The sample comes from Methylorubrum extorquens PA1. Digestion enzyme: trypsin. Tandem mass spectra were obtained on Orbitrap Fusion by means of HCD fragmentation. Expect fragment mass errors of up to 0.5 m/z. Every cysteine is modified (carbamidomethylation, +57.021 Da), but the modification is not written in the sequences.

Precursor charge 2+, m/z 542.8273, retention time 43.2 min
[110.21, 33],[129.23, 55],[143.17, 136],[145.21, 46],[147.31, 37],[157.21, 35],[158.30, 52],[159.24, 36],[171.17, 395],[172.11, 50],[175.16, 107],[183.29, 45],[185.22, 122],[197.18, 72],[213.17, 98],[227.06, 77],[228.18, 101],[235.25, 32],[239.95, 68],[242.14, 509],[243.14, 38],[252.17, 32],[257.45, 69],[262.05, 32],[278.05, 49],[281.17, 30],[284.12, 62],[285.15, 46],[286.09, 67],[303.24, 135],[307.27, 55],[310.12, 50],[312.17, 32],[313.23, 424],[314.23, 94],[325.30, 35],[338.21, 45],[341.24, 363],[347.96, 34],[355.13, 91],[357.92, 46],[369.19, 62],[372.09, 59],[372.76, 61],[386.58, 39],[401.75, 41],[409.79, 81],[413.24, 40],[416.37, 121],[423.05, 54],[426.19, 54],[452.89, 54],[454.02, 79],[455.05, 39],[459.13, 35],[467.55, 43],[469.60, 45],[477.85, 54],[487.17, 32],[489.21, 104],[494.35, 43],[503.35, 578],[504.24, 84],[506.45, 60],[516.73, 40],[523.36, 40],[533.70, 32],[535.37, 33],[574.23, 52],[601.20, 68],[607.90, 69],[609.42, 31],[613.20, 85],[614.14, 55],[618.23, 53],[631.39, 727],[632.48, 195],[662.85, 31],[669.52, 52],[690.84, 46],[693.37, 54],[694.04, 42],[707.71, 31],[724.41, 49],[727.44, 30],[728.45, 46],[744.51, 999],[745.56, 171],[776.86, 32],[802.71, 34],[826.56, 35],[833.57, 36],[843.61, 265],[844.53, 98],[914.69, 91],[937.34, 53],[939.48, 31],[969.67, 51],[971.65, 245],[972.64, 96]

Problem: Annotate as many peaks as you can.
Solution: {"744.51": "y6", "631.39": "y5", "503.35": "y4", "242.14": "b3", "313.23": "a4", "171.17": "b2", "341.24": "b4", "843.61": "y7", "971.65": "y9", "632.48": "y5 M+1", "745.56": "y6 M+1", "143.17": "a2", "303.24": "y2", "416.37": "y3", "175.16": "y1", "844.53": "y7 M+1", "972.64": "y9 M+1", "914.69": "y8", "504.24": "y4 M+1", "669.52": "b7", "157.21": "y1-H2O", "826.56": "y7-NH3", "727.44": "y6-NH3"}

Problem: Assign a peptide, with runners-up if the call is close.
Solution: LGAVIQSIQR, high, 99%

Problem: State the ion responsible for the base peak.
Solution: The identity of the m/z 744.51 peak is y6: the last 6 residues (IQSIQR), charge 1+.

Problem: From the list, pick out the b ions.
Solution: b2, b3, b4 and b7.

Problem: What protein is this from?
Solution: TetR family transcriptional regulator (KEC54_09415, A0AAX3WJY2), residues 227 to 236 (shared; other genes: 1).